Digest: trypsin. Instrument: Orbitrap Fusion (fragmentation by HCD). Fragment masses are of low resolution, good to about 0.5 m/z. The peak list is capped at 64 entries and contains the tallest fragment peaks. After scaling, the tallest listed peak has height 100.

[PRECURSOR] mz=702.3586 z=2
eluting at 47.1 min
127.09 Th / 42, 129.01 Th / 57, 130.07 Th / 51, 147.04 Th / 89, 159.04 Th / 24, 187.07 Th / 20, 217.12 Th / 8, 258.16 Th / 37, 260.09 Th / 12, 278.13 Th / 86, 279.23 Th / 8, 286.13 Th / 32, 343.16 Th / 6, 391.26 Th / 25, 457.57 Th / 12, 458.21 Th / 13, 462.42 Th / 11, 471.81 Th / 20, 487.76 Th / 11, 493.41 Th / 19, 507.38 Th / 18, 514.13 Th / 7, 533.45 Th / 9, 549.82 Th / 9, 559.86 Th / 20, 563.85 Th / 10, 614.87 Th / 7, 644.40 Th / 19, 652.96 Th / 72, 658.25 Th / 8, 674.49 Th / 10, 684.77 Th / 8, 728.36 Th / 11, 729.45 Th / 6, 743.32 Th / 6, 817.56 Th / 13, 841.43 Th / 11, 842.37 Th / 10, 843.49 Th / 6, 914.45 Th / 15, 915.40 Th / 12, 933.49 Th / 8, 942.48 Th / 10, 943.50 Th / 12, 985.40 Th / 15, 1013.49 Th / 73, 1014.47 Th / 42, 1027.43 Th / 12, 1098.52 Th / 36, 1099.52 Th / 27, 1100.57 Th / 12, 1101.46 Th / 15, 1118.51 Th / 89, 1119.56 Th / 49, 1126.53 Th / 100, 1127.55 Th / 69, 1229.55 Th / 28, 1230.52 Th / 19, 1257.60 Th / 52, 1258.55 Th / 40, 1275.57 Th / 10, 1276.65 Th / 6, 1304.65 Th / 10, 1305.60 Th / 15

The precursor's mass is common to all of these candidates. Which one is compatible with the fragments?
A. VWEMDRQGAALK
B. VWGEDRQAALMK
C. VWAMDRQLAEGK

B, namely VWGEDRQAALMK.

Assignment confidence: secure
Identified fragments: 129.01 [y1-H2O], 147.04 [y1], 159.04 [imm W], 258.16 [a2], 260.09 [y2-H2O], 278.13 [y2], 286.13 [b2], 343.16 [b3], 391.26 [y3], 471.81 [b8^2], 507.38 [b9^2], 533.45 [y5], 559.86 [y10^2], 563.85 [b10^2], 652.96 [y11^2], 743.32 [b6], 817.56 [y7], 914.45 [y8-H2O or a8], 942.48 [b8], 1013.49 [b9], 1014.47 [b9+i], 1101.46 [y10-NH3], 1118.51 [y10], 1119.56 [y10+i], 1126.53 [b10], 1127.55 [b10+i], 1229.55 [a11], 1257.60 [b11], 1258.55 [b11+i], 1304.65 [y11]